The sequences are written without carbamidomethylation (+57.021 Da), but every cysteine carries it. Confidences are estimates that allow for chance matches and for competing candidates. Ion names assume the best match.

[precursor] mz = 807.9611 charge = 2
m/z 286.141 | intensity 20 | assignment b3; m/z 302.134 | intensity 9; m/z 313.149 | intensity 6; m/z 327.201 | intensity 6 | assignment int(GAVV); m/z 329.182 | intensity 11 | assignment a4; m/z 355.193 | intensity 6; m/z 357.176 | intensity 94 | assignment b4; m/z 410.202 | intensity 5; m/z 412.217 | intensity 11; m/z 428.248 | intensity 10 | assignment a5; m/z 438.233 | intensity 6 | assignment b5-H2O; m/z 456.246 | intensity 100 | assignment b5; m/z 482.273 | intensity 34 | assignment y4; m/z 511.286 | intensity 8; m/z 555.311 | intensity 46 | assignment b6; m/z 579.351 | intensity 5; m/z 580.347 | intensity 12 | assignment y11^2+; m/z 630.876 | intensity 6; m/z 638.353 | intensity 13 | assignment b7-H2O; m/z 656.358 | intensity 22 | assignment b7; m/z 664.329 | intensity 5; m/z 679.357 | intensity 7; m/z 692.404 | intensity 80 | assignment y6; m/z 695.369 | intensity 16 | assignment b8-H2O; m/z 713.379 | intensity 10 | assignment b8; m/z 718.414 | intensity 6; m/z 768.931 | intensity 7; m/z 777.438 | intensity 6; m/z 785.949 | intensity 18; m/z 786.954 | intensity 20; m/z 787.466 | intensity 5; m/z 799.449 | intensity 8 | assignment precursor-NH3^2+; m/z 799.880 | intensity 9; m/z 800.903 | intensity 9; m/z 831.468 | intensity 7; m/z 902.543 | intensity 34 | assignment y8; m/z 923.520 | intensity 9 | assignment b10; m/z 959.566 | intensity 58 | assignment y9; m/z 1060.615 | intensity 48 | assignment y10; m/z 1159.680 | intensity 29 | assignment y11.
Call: (+26)-TTGAVVTGPIPLPTHK (confidence 85%); alternatively other (confidence 15%)
Theoretical neutral mass: 1613.9141 Da | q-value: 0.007

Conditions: The sample material stems from Flavobacterium sp. F52. Conditions of this sample: strain: DSM2064 (UW101); material: whole cells; medium: minimal A medium with xyloglucan. The sample was digested using trypsin. For these measurements the instrument was Orbitrap Fusion.